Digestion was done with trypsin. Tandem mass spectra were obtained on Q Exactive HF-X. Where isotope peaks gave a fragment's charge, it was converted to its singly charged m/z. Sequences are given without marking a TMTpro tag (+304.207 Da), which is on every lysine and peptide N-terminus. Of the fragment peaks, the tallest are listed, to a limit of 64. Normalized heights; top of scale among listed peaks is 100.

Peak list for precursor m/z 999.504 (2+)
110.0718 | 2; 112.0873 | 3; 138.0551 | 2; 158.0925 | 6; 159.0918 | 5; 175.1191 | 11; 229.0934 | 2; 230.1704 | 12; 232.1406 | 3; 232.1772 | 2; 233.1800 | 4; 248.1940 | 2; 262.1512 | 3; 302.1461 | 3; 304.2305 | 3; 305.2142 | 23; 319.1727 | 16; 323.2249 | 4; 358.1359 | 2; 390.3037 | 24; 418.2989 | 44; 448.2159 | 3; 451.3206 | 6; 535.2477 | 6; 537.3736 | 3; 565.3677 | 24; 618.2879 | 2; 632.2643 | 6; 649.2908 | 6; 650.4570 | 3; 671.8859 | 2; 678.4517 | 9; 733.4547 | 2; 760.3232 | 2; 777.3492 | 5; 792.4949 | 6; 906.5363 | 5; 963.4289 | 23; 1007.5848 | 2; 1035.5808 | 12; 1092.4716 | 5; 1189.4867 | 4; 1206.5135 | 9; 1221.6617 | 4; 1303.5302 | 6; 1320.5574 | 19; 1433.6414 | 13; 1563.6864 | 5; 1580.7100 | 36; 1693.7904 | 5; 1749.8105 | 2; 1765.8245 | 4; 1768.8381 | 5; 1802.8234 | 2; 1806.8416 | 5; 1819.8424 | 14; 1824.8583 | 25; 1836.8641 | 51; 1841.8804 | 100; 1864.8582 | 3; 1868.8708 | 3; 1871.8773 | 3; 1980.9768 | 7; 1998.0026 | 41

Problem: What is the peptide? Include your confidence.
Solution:
- IFINNEWQNSESGR, 99%

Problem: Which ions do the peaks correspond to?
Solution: 175.1191 y1 | 232.1406 y2 | 319.1727 y3 | 448.2159 y4 | 535.2477 y5 | 649.2908 y6 | 777.3492 y7 | 963.4289 y8 | 1092.4716 y9 | 1206.5135 y10 | 1320.5574 y11 | 1433.6414 y12 | 1580.7100 y13 | 418.2989 b1 | 565.3677 b2 | 678.4517 b3 | 792.4949 b4 | 906.5363 b5 | 1035.5808 b6 | 1221.6617 b7 | 158.0925 y1-17 | 302.1461 y3-17 | 632.2643 y6-17 | 760.3232 y7-17 | 1189.4867 y10-17 | 1303.5302 y11-17 | 1563.6864 y13-17 | 390.3037 a1 | 537.3736 a2 | 650.4570 a3 | 1007.5848 a6 | 1998.0026 parent | 229.0934 internal NN | 358.1359 internal NNE | 112.0873 immonium R-17 | 159.0918 immonium W | 305.2142 whole tag